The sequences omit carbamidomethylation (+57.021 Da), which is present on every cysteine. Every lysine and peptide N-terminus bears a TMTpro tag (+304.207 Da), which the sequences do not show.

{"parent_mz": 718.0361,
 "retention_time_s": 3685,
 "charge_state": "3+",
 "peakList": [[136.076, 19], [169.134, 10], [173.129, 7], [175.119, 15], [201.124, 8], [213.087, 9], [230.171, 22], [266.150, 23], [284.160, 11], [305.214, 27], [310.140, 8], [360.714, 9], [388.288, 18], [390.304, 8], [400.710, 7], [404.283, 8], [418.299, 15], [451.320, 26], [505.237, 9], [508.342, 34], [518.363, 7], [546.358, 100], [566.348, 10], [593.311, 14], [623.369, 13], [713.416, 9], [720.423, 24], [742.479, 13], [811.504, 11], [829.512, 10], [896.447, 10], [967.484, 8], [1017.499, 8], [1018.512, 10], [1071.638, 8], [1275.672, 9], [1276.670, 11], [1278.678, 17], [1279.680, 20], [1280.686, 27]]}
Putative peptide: MNTSTGAPPDYFDK
Conf.: 0.90
PTMs: only the fixed ones | Formula: C83[13C]14H148N18[15N]4O30S | Precursor error: +2.8 ppm | Share of listed intensity explained: 20% | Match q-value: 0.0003 | Precursor neutral mass: 2151.086 Da | Order not shown by the fragments: M1-G6, P8-Y11
Interpreted peaks:
ion	m/z
y1 +K	451.320
y2 +D	566.348
y3 +F	713.416
y7++	593.311
b6	896.447
b7 +A	967.484
imm(Y)	136.076
whole tag	305.214

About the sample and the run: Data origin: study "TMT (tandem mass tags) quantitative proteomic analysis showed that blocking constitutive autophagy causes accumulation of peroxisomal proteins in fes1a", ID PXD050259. The sample derives from Arabidopsis thaliana. Conditions of this sample: material: seedlings; medium: MS solid medium. Protease used: trypsin. Fragment spectra were generated by HCD and measured on Q Exactive HF.